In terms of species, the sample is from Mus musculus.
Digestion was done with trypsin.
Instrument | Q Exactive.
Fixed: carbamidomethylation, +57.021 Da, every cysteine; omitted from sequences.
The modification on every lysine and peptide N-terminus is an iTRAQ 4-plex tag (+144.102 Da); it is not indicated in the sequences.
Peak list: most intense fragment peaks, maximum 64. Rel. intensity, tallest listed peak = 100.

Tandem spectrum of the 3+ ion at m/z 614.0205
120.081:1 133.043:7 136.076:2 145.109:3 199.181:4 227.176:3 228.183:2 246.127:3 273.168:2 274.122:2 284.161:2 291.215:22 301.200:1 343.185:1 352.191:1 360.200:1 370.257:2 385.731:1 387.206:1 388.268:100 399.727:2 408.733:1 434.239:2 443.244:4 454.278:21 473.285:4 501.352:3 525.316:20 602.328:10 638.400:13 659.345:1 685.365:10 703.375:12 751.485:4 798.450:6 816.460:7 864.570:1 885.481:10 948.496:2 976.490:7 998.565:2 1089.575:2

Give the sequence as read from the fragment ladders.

Precursor m/z = 614.0205, charge = 3+, neutral mass = 1839.040 Da.

We read the y series from the C-terminus, starting from water plus a proton (19.018):
y1 291.215: +272.197 = K(+144.10)
y2 454.278: +163.063 = Y
y3 525.316: +71.038 = A
y4 638.400: +113.084 = L/I
y5 751.485: +113.085 = L/I
y6 864.570: +113.085 = L/I
Gap between the last y ion and the whole peptide (MH+): 975.48 = a gap (residues unknown)

b series | from N-terminus | start H+ (1.007):
b1 273.168: +272.161 = Q with the terminal +144.10
b2 360.200: +87.032 = S
b3 473.285: +113.085 = L/I
b4 602.328: +129.043 = E
b5 703.375: +101.047 = T
b6 816.460: +113.085 = L/I
b7 976.490: +160.030 = C(+57.02)
b8 1089.575: +113.085 = L/I

Peptide match QSLETICLLLAYK; calc. mass 1839.042 Da. Note that the steps do not separate L from I.

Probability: 99%
Marked peaks: 291.22 (y1); 454.28 (y2); 525.32 (y3); 638.40 (y4); 751.49 (y5); 864.57 (y6); 273.17 (b1); 360.20 (b2); 473.29 (b3); 602.33 (b4); 703.38 (b5); 816.46 (b6); 976.49 (b7); 1089.58 (b8); 685.37 (b5-H2O); 798.45 (b6-H2O); 948.50 (a7); 199.18 (LL-CO internal); 227.18 (LL internal); 246.13 (IC-CO internal); 274.12 (IC internal); 387.21 (ICL internal); 133.04 (Imm-C(cam)); 136.08 (Imm-Y); 145.11 (intact tag)